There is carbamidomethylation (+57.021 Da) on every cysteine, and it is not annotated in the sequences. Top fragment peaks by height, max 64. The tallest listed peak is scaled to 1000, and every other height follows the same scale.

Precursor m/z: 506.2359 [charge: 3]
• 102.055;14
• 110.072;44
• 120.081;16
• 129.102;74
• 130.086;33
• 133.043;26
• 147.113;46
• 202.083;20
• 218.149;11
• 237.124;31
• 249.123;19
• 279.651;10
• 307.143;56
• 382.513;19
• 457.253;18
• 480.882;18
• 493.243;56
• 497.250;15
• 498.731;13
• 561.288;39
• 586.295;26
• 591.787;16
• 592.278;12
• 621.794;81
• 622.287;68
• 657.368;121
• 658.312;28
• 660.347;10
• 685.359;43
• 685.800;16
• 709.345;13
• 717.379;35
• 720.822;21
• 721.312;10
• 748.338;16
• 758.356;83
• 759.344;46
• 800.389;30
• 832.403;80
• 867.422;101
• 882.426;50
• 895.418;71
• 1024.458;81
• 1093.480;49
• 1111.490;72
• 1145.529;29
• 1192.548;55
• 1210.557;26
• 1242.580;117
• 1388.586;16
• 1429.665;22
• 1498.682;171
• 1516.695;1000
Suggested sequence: SNVRWDHESVCK
Confidence in the match: 99%
Molecular formula: C63H97N21O21S; Monoisotopic mass: 1515.6889 Da; Mass error: -2.0 ppm; Bond coverage: 9 of 11; Source protein: Luc7-like protein 3 (LUC7L3, O95232); Position in protein: 25-36; Measured neutral mass: 1515.686 Da; Residues the ladder does not order: V3-R4, W5-D6
Ion assignments:
147.11	y1
307.14	y2
493.24	y4
622.29	y5
759.34	y6
658.31	y10^2+
1429.67	y11
202.08	b2
457.25	b4
758.36	b6
895.42	b7
1024.46	b8
1111.49	b9
1210.56	b10
685.80	b11^2+
129.10	y1-18
130.09	y1-17
1093.48	b9-18
1192.55	b10-18
867.42	a7
1516.70	precursor
102.06	E immonium
110.07	H immonium
133.04	C(cam) immonium

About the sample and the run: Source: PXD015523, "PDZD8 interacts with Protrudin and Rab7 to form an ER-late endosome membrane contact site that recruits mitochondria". Taxonomy: Homo sapiens. The study identifies interaction partners of the ER protein PDZD8 and of Protrudin (ZFYVE27) to characterise an ER–late endosome membrane contact site. Endogenous proteins were immunoprecipitated from crosslinked HCT116 cells with anti-PDZD8 or anti-Protrudin antibodies, or without antibody as control, in three biological replicates each, and analysed by label-free mass spectrometry. Conditions of this sample: strain: HCT116; material: cells; treatment: DSP crosslinking; extract: immunoprecipitation, on-bead tryptic digest. The digestion used trypsin. Recorded on Q Exactive Plus. Note that fragments of known charge are reported as if singly charged.